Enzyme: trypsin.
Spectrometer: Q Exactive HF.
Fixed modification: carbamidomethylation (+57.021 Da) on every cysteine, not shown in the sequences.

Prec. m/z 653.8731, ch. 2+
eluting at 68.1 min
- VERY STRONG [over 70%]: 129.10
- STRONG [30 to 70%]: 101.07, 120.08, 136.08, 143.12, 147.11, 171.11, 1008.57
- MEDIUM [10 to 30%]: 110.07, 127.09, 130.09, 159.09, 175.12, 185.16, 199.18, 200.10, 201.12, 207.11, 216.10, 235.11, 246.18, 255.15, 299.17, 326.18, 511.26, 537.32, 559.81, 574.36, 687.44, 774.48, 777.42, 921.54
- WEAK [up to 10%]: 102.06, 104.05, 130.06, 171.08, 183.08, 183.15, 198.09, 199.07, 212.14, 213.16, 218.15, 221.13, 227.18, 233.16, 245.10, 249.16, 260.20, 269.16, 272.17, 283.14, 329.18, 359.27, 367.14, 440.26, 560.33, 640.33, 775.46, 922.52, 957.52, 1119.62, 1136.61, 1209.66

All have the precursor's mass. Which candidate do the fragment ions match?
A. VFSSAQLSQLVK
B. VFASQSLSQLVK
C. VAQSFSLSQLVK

C fits best. Counting the matched b and y ions gives 5 for A, 6 for B and 10 for C.

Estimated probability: 99%
Marked peaks:
* 101.07 = imm(Q)
* 120.08 = imm(F)
* 129.10 = y(1)-H2O
* 130.09 = y(1)-NH3
* 143.12 = a(2)
* 147.11 = y(1)
* 171.11 = b(2)
* 246.18 = y(2)
* 299.17 = b(3)
* 329.18 = int. LSQ
* 359.27 = y(3)
* 559.81 = y(10)-H2O²⁺
* 574.36 = y(5)
* 687.44 = y(6)
* 774.48 = y(7)
* 921.54 = y(8)
* 1008.57 = y(9)